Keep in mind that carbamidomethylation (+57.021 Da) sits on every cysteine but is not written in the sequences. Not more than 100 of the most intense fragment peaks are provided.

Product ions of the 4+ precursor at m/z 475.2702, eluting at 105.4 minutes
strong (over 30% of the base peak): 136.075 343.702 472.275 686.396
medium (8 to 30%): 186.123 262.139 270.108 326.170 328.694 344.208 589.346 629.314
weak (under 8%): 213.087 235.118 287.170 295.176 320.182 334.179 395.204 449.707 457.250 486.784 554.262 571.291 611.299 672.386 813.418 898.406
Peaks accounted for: 589.346 (y5), 295.176 (y5++), 686.396 (y6), 343.702 (y6++), 486.784 (y9++), 457.250 (b4), 571.291 (b5), 813.418 (b7), 554.262 (b5-NH3), 334.179 (b6-NH3++), 287.170 (TGK internal)
Peptide call: RKGDNLELTGKPPFAVR (confidence 90%)
Mods: none
Molecular formula: C84H140N26O24
Monoisotopic mass: 1897.0534 Da
Mass error: -0.9 ppm
Intensity explained: 35%
Cleavages seen: 6 of 16
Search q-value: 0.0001
Organism: Pseudomonas putida

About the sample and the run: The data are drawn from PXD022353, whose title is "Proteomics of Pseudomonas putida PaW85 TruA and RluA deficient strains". Organism(s): Pseudomonas putida KT2440. Sample conditions: strain: PaW85 (KT2440 isogenic); material: whole cells; genotype: truA deletion; medium: M9 glucose + casamino acids; time: mid-log phase. Digestion enzyme: trypsin. These spectra were measured on LTQ Orbitrap XL.